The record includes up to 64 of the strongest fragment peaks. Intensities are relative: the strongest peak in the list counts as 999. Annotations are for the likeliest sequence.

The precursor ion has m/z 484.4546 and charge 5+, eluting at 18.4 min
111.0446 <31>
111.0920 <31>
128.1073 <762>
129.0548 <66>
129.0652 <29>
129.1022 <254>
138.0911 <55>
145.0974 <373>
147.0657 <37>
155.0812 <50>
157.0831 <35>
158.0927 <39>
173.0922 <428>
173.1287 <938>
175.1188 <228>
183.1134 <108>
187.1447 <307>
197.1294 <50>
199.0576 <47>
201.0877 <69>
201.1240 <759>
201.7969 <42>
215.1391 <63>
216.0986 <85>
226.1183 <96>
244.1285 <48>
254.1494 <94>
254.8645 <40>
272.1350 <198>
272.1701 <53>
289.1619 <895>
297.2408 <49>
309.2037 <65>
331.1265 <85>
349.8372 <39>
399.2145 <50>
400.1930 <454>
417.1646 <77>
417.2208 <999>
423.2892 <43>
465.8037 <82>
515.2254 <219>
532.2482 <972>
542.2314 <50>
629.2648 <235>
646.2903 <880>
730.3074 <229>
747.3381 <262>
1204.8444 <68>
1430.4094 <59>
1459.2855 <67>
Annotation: {"175.1188": "y1+", "289.1619": "y2+", "417.2208": "y3+", "532.2482": "y4+", "646.2903": "y5+", "747.3381": "y6+", "201.1240": "b2+", "158.0927": "y1-NH3+", "272.1350": "y2-NH3+", "400.1930": "y3-NH3+", "515.2254": "y4-NH3+", "629.2648": "y5-NH3+", "730.3074": "y6-NH3+", "183.1134": "b2-H2O+", "254.1494": "b3-H2O+", "173.1287": "a2+", "145.0974": "internal TA-CO", "155.0812": "internal TA-H2O", "173.0922": "internal TA", "187.1447": "internal IT-CO", "197.1294": "internal IT-H2O", "201.0877": "internal AE", "215.1391": "internal IT", "216.0986": "internal TN", "244.1285": "internal DK", "331.1265": "internal TND", "417.1646": "internal TAED"}
First choice: VTAEDKGTGNKNKITITNDQNR via the M+1 peak
ID confidence: 0.90
Next best: none found
Chemical formula: C98H169N33O38
Cleavages seen: 7 of 21

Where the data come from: Source species: Homo sapiens. Protease for the digest: trypsin. How were the ions fragmented? By HCD.